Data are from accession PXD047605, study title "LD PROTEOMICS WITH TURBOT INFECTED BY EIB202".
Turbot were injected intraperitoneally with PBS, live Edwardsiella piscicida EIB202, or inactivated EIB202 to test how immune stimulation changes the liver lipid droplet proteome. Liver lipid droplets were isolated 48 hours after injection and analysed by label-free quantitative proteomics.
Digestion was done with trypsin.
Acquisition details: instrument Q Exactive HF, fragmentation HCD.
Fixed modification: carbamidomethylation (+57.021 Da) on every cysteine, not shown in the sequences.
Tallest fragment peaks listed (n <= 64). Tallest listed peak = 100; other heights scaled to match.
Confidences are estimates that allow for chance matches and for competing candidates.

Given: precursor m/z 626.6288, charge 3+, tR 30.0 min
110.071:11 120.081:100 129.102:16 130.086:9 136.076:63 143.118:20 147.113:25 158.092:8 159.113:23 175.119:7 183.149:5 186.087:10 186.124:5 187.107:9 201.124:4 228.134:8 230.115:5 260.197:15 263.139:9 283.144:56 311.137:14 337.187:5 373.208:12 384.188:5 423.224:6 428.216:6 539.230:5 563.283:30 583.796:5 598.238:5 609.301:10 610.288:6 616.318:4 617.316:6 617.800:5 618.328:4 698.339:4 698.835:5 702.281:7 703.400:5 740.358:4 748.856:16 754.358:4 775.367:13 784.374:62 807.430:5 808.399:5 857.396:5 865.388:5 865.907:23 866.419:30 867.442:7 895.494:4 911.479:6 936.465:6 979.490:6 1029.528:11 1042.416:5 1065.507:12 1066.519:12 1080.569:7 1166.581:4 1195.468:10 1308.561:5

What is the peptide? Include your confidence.
FYATNDHYYSNEILK
Confidence in the match: secure
Competing matches: nothing close

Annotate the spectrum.
110.071 (Imm-H), 120.081 (Imm-F), 129.102 (y1-H2O), 130.086 (y1-NH3), 136.076 (Imm-Y), 147.113 (y1), 260.197 (y2), 283.144 (a2), 311.137 (b2), 583.796 (y9²⁺), 703.400 (y6), 748.856 (y12²⁺), 775.367 (y13-H2O²⁺), 784.374 (y13²⁺), 865.907 (y14²⁺), 1029.528 (y8), 1166.581 (y9)

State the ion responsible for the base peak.
That's Imm-F at m/z 120.081, in other words the immonium ion of phenylalanine.

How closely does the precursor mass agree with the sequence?
The calculated m/z equals 626.6283; accordingly, the error equals +0.7 ppm.